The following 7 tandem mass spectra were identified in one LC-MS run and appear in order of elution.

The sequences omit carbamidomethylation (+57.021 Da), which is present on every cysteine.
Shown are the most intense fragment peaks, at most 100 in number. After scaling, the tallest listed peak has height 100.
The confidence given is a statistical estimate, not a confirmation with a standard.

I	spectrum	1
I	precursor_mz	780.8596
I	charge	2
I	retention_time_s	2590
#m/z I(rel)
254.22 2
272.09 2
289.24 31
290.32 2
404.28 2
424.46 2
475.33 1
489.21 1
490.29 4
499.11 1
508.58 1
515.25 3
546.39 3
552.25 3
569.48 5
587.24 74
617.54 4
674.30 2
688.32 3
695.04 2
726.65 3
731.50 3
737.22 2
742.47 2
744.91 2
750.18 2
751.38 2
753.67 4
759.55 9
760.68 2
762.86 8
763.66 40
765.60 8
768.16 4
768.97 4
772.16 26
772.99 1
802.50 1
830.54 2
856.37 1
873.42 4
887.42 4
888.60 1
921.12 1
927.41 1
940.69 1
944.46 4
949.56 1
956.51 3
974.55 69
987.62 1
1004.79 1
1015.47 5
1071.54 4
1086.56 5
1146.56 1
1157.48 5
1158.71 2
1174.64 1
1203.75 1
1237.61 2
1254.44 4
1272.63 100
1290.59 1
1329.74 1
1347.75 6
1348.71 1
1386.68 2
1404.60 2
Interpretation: GRGSGGDSGAAAAAADGGR
Confidence in the match: very strong, 99%
Mods: none
Protein: Major ampullate spidroin 3B variant 1 (MaSp3B1, A0A8X6WL15)
Peak labels: 254.22: b3-NH3+, 289.24: y3+, 546.39: y6+, 569.48: b7-H2O+, 587.24: b7+, 617.54: y7+, 674.30: b8+, 688.32: y8+, 731.50: b9+, 759.55: y9+, 760.68: y9+ isotope, 772.16: prec-H2O++, 873.42: b11+, 887.42: y11+, 888.60: y11+ isotope, 944.46: b12+, 956.51: y12-H2O+, 974.55: y12+, 1015.47: b13+, 1071.54: y13-H2O+, 1086.56: b14+, 1157.48: b15+, 1272.63: b16+, 1347.75: y17+, 1348.71: y17+ isotope, 1386.68: b18+

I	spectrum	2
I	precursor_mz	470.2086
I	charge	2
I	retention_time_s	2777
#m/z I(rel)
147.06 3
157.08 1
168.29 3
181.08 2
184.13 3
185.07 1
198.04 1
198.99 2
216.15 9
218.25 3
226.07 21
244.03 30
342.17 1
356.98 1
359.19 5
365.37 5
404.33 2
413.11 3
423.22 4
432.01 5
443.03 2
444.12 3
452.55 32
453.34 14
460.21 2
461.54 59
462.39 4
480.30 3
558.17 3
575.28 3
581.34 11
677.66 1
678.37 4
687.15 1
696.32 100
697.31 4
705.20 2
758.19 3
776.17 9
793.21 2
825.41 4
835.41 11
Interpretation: NEDTDFAK
Confidence in the match: very strong, 99%
Mods: none
Protein: Uncharacterized protein (TNCV_844411, A0A8X7BLG6)
Peak labels: 147.06: y1+, 216.15: a2+, 218.25: y2+, 226.07: b2-H2O+, 244.03: b2+, 342.17: b3-NH3+, 359.19: b3+, 365.37: y3+, 460.21: b4+, 461.54: prec-H2O++, 480.30: y4+, 558.17: b5-NH3+, 575.28: b5+, 581.34: y5+, 678.37: y6-H2O+, 696.32: y6+, 697.31: y6+ isotope, 793.21: b7+, 825.41: y7+

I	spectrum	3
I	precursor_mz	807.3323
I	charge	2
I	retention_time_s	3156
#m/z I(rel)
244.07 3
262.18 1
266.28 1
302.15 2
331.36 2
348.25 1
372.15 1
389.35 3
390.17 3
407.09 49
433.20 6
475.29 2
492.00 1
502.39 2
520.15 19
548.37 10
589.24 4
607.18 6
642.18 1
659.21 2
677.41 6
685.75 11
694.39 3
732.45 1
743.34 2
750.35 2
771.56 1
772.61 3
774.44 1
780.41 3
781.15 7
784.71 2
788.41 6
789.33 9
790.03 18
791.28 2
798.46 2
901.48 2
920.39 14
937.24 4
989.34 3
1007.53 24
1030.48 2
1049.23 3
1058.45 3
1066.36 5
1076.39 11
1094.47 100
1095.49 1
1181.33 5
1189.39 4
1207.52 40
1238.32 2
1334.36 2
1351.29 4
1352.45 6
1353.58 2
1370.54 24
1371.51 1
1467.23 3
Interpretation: NEYISSNEEDGNDK
Confidence in the match: very strong, 99%
Mods: none
Protein: Uncharacterized protein (TNCV_844411, A0A8X7BLG6)
Peak labels: 407.09: b3+, 433.20: y4+, 520.15: b4+, 548.37: y5+, 589.24: b5-H2O+, 607.18: b5+, 659.21: y6-H2O+, 685.75: y12++, 694.39: b6+, 780.41: a7+, 788.41: y7-H2O+, 789.33: y7-NH3+, 798.46: prec-H2O++, 920.39: y8+, 937.24: b8+, 989.34: y9-H2O+, 1007.53: y9+, 1049.23: b9-NH3+, 1066.36: b9+, 1076.39: y10-H2O+, 1094.47: y10+, 1095.49: y10+ isotope, 1181.33: b10+, 1189.39: y11-H2O+, 1207.52: y11+, 1370.54: y12+, 1371.51: y12+ isotope

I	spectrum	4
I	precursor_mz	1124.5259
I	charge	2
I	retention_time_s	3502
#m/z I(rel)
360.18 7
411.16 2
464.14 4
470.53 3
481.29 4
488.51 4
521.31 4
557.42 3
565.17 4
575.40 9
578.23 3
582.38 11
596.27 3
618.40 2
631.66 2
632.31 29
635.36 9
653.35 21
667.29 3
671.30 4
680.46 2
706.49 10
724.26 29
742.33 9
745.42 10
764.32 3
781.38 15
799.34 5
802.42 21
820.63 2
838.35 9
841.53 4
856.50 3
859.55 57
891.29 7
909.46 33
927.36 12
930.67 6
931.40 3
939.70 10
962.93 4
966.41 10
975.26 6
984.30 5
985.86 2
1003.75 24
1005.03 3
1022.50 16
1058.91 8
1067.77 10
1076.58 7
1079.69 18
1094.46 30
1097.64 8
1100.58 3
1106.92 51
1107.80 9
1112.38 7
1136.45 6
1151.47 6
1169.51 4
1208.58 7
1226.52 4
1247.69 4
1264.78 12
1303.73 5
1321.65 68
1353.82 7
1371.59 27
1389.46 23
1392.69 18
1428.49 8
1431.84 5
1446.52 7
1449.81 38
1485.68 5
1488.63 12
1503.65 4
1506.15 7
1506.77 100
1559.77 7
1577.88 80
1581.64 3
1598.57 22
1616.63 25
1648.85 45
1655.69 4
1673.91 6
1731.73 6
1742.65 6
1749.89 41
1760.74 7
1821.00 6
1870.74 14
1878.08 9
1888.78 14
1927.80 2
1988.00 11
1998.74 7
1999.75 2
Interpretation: GGQGAGATAAGGAGQGGYGGLGSQGAGR
Confidence in the match: very strong, 99%
Mods: none
Protein: Major ampullate spidroin 1A variant 3 (MaSp1A3, A0A8X7BJJ3)
Peak labels: 360.18: y4+, 411.16: b6-NH3+, 481.29: b7-H2O+, 575.40: y6+, 582.38: b8-H2O+, 632.31: y7+, 653.35: b9-H2O+, 671.30: b9+, 724.26: b10-H2O+, 742.33: b10+, 745.42: y8+, 781.38: b11-H2O+, 799.34: b11+, 802.42: y9+, 838.35: b12-H2O+, 841.53: y10-H2O+, 856.50: b12+, 859.55: y10+, 909.46: b13-H2O+, 927.36: b13+, 939.70: y23++, 966.41: b14-H2O+, 1003.75: y25++, 1022.50: y11+, 1067.77: y26++, 1079.69: y12+, 1094.46: b15-H2O+, 1136.45: y13+, 1151.47: b16-H2O+, 1169.51: b16+, 1208.58: b17-H2O+, 1226.52: b17+, 1247.69: y14-NH3+, 1264.78: y14+, 1303.73: y15-H2O+, 1321.65: y15+, 1371.59: b18-H2O+, 1392.69: y16+, 1431.84: y17-H2O+, 1446.52: b19+, 1449.81: y17+, 1485.68: b20-H2O+, 1488.63: y18-H2O+, 1503.65: b20+, 1506.77: y18+, 1559.77: y19-H2O+, 1577.88: y19+, 1616.63: b21+, 1648.85: y20+, 1655.69: b22-H2O+, 1673.91: b22+, 1749.89: y21+, 1760.74: b23+, 1821.00: y22+, 1878.08: y23+, 1888.78: b24+, 1988.00: y25-H2O+

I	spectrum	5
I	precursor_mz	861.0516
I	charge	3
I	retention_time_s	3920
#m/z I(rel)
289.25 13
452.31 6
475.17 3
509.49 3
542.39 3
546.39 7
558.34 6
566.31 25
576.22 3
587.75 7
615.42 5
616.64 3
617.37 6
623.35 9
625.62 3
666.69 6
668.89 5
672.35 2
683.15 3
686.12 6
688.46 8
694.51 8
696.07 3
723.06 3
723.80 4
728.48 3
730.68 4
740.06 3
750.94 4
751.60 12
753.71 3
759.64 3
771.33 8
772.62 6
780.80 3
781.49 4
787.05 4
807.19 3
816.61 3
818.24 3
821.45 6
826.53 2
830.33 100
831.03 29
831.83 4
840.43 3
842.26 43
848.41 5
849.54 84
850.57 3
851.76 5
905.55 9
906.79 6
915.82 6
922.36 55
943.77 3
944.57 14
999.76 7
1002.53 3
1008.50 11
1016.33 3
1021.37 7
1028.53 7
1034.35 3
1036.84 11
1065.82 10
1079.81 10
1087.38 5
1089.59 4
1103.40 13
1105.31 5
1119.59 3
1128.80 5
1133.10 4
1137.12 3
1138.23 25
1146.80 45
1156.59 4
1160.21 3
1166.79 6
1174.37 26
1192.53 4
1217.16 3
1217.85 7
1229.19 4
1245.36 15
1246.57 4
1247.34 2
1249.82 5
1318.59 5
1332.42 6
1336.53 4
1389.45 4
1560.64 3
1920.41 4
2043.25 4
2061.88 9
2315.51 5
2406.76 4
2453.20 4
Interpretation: FGSGGPGGDSAAAAAASGGNVGNGQGGYGGR
Confidence in the match: very strong, 99%
Mods: none
Protein: Major ampullate spidroin 1B variant 1 (MaSp1B1, A0A8X6WIH2)
Peak labels: 289.25: y3+, 452.31: y4+, 566.31: y6+, 617.37: b8+, 623.35: b16++, 668.89: y15++, 694.51: y7+, 723.80: b19++, 740.06: y17++, 751.60: y8+, 780.80: b20++, 821.45: b21-H2O++, 830.33: b21++, 848.41: y9-NH3+, 849.54: b22-H2O++, 905.55: y10-NH3+, 922.36: y10+, 944.57: b24++, 1008.50: b25++, 1021.37: y11+, 1036.84: b26++, 1065.82: b27++, 1079.81: y26-H2O++ or y26-NH3++, 1103.40: b14+, 1138.23: b28-H2O++, 1146.80: b28++, 1156.59: b15-H2O+, 1174.37: b15+, 1192.53: y13+, 1217.85: y30++, 1245.36: b16+, 1318.59: y15-H2O+, 1332.42: b17+, 1336.53: y15+, 1389.45: b18+, 1560.64: b20+, 2061.88: y25-NH3+

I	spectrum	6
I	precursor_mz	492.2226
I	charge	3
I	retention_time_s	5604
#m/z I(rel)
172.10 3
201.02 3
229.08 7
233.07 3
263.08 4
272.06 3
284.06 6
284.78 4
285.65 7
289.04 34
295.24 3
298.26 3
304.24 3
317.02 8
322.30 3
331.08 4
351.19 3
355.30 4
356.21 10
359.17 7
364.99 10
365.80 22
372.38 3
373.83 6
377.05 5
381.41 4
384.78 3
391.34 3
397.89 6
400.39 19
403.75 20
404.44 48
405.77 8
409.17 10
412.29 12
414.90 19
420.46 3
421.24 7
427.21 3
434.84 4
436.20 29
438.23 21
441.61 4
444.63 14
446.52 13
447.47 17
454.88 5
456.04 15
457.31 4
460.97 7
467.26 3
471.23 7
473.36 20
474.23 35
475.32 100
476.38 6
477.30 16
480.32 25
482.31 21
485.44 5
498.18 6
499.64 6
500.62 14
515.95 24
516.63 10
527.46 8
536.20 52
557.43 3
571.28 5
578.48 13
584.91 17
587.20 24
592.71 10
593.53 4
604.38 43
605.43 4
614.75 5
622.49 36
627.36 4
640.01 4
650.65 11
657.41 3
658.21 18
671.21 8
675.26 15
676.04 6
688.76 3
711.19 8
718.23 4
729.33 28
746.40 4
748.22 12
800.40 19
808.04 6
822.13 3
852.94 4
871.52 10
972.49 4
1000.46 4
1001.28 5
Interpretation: GGDSGAAAAAAAEADGGR
Confidence in the match: very strong, 99%
Mods: none
Protein: Major ampullate spidroin 3B variant 3 (MaSp3B3, A0A8X6WIM3)
Peak labels: 289.04: y3+, 317.02: b4+, 356.21: b10-H2O++ or b5-H2O+, 404.44: y4+, 409.17: y9++, 444.63: y10++, 475.32: y5+, 476.38: y5+ isotope, 480.32: y11++, 500.62: b13++, 515.95: y12++, 527.46: b14-H2O++, 536.20: b14++, 584.91: b15-H2O++, 587.20: b8+, 604.38: y6+, 605.43: y6+ isotope, 622.49: b16++, 650.65: b17++, 658.21: b9+, 675.26: y7+, 729.33: b10+, 746.40: y8+, 800.40: b11+, 871.52: b12+, 1000.46: b13+

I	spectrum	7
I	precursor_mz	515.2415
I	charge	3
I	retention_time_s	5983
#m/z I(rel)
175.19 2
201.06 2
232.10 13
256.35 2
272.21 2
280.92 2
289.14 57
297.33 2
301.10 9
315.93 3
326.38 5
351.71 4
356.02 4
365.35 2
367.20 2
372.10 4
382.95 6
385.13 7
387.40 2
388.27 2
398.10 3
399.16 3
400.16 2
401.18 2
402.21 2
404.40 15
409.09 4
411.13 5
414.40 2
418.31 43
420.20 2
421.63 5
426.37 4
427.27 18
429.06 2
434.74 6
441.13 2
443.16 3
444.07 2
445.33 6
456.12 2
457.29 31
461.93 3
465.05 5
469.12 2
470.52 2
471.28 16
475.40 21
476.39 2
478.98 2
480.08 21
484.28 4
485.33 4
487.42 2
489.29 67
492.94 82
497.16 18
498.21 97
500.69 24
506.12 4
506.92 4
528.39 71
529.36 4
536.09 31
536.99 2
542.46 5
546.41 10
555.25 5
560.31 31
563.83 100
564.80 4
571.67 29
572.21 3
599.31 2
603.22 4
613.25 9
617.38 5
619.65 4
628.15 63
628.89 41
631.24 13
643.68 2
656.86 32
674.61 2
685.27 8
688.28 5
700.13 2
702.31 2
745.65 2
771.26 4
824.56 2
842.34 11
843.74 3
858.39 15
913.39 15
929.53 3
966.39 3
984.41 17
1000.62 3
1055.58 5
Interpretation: GPGGESGASAAAAAAEGGR
Confidence in the match: very strong, 99%
Mods: none
Peak labels: 232.10: y2+, 289.14: y3+, 398.10: b5+, 418.31: y4+, 421.63: b11++, 457.29: b12++, 471.28: y5-H2O+, 485.33: b6+, 489.29: y5+, 492.94: b13++, 528.39: b14++, 560.31: y6+, 563.83: b15++, 613.25: b8+, 628.15: b16++, 631.24: y7+, 656.86: b17++, 685.27: b18++ or y8-NH3+, 702.31: y8+, 771.26: b10+, 842.34: b11+, 913.39: b12+, 966.39: b13-H2O+, 984.41: b13+, 1055.58: b14+

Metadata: Taxonomy: Trichonephila clavipes. The sample: material: dragline silk. Proteins were subjected to digestion with trypsin. Mass spectrometer: LTQ Orbitrap. Fragments were measured at unit resolution, so match them within 0.5 m/z.